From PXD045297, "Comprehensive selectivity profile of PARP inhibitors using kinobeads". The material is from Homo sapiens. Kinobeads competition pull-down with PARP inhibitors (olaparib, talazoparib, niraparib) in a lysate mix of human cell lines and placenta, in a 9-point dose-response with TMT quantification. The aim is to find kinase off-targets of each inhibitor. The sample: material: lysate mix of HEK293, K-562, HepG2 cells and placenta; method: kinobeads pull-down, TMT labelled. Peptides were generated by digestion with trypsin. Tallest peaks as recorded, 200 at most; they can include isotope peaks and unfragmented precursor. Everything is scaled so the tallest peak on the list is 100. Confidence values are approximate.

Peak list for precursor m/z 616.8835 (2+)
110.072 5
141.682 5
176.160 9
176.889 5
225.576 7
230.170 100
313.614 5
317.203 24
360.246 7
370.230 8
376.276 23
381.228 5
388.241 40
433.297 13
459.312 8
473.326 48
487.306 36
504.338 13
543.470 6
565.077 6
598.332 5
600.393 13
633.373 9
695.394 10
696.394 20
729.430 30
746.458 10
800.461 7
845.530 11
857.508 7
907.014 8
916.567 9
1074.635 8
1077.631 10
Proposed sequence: (+229.16)-SAVLEAGK(+229.16) (confident, 99%)
PTMs: a TMT 6/10/11-plex tag on the N-terminus and a TMT 6/10/11-plex tag on K8; Molecular formula: C49[13C]8H99N11[15N]2O16; Theoretical neutral mass: 1231.7542 Da; Mass error: -1.4 ppm; Matched intensity: 69%; Protein: Tyrosine-protein kinase ABL1 (ABL1, P00519); Position in protein: 1054-1061; Species: Homo sapiens; Specificity: one end was not made by the enzyme; Order taken from the database: none
Ion assignments: 230.170 intact tag; 317.203 b1; 360.246 a2; 370.230 b2-H2O; 376.276 y1; 388.241 b2; 433.297 y2; 459.312 a3; 487.306 b3; 504.338 y3; 600.393 b4; 633.373 y4; 729.430 b5; 746.458 y5; 800.461 b6; 845.530 y6; 857.508 b7; 916.567 y7